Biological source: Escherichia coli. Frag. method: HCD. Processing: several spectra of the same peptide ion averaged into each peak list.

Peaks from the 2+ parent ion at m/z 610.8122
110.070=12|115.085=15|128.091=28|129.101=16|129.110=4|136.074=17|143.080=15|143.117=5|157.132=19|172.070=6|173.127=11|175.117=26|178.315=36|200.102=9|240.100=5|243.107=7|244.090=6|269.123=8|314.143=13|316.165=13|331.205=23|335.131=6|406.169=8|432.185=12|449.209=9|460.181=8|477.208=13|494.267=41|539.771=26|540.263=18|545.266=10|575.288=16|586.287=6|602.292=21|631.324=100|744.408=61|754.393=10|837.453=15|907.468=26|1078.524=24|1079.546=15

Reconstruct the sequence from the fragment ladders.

The precursor ion at m/z 610.8122 carries charge 2+, so its neutral mass is 1219.610 Da.

For the y series, read from the C-terminus and start from water plus a proton (19.018):
y1 175.117: +156.099 = R
y? 331.205: +156.088 = tentatively R, or G + V, order unknown
y? 494.267: +163.062 = Y
y? 631.324: +137.057 = H
y? 744.408: +113.084 = L/I
y? 907.468: +163.060 = Y
y? 1078.524: +171.056 = tentatively G + N, order unknown
Mass difference, last y ion to MH+: 142.09 = a gap consistent with A + A

b ions in order from the N-terminus, measured from a proton (1.007):
b2 143.080: +142.073 = a gap consistent with A + A
b3 200.102: +57.022 = G
b4 314.143: +114.041 = N
b5 477.208: +163.065 = Y

Sequence with mass gaps: [142.073]GNYLHY[156.088]R. Any L could be I.

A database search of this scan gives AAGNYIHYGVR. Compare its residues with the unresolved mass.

AA accounts for the 142.073 gap (calc. 142.074).
GV accounts for the 156.088 gap (calc. 156.090).
Total: 1219.610 Da calculated, 1219.610 Da from the precursor.

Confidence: secure, 99%
Marked peaks:
Imm-H: 110.07
a(2): 115.09
Imm-R: 129.11
Imm-Y: 136.07
b(2): 143.08
internal GN: 172.07
y(1): 175.12
b(3): 200.10
internal AGN: 243.11
b(4): 314.14
y(5)^2: 316.17
y(3): 331.21
internal GNY: 335.13
internal AGNY: 406.17
a(5): 449.21
b(5)-NH3: 460.18
b(5): 477.21
y(4): 494.27
y(9)^2: 539.77
y(10)^2: 575.29
precursor-NH3^2: 602.29
y(5): 631.32
y(6): 744.41
y(7): 907.47
y(9): 1078.52